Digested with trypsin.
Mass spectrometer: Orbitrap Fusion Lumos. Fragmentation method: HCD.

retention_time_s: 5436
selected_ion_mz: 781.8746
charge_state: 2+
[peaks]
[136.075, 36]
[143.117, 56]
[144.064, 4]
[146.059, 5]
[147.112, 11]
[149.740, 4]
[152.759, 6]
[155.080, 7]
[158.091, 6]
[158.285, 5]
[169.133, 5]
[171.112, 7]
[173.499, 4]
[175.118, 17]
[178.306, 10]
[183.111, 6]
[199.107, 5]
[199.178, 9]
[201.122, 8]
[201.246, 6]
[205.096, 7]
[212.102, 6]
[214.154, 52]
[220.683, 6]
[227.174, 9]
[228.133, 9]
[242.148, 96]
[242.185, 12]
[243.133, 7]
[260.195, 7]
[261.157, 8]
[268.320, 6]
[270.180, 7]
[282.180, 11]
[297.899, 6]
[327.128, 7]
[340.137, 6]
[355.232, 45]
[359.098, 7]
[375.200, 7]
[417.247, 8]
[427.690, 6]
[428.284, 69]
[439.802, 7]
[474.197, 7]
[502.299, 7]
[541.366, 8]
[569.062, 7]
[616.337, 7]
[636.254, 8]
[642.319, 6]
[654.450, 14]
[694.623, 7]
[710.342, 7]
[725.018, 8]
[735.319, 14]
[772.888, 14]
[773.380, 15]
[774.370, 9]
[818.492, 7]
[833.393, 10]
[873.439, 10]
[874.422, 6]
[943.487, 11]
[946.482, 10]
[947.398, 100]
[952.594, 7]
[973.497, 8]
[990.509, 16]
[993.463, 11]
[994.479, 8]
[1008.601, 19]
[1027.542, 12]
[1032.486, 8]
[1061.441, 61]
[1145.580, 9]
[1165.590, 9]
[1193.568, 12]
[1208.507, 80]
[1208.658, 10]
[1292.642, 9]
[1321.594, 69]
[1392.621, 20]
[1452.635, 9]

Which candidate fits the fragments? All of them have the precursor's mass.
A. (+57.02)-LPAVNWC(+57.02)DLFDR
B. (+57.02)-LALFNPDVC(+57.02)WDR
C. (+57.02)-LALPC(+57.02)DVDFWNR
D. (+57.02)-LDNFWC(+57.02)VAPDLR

Select B ((+57.02)-LALFNPDVC(+57.02)WDR). The counts of b and y ions that match are 3 for A, 13 for B, 7 for C and 3 for D.

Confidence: 85%
Assigned peaks: a1 at 143.117 | y1-NH3 at 158.091 | b1 at 171.112 | y1 at 175.118 | NP internal at 212.102 | a2 at 214.154 | b2 at 242.148 | LF internal at 261.157 | NPD internal at 327.128 | b3 at 355.232 | LFN internal at 375.200 | FNPD internal at 474.197 | b4 at 502.299 | b5 at 616.337 | y4 at 636.254 | y5 at 735.319 | y7 at 947.398 | y8 at 1061.441 | y9 at 1208.507 | y10 at 1321.594 | y11 at 1392.621